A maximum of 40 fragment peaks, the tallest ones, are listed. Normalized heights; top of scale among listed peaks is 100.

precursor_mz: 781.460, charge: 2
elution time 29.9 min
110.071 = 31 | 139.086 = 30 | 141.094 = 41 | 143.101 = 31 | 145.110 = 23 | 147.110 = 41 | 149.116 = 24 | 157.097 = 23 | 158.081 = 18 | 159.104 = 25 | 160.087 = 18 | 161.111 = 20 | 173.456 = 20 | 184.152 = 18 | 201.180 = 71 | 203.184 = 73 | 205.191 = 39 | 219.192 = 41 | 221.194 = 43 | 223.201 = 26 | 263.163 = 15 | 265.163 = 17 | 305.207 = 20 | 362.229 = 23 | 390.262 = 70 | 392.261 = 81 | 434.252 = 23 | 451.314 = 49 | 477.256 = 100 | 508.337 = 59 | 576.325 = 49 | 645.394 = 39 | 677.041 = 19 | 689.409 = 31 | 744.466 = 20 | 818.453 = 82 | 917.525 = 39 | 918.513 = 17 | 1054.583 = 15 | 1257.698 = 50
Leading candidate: [iTRAQ8plex]-GDVIEVHGK[iTRAQ8plex]
Confidence: 99%
Chemical formula: C55[13C]14H116N18[15N]2O20 | Theoretical neutral mass: 1560.9085 Da | Bonds covered: 8 of 8 | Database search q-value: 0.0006 | Cleavage: one end was not made by the enzyme | Order taken from the database: none
Labelled peaks: 477.256 = b2 | 818.453 = b5 | 508.337 = y2 | 451.314 = y1 | 576.325 = b3 | 917.525 = b6 | 645.394 = y3 | 689.409 = b4 | 110.071 = imm H | 362.229 = b1 | 744.466 = y4 | 1054.583 = b7

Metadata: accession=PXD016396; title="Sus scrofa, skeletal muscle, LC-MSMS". This sample is of Sus scrofa domesticus origin. Enzymatic digestion was performed using trypsin. Data were collected with HCD fragmentation on Orbitrap Fusion.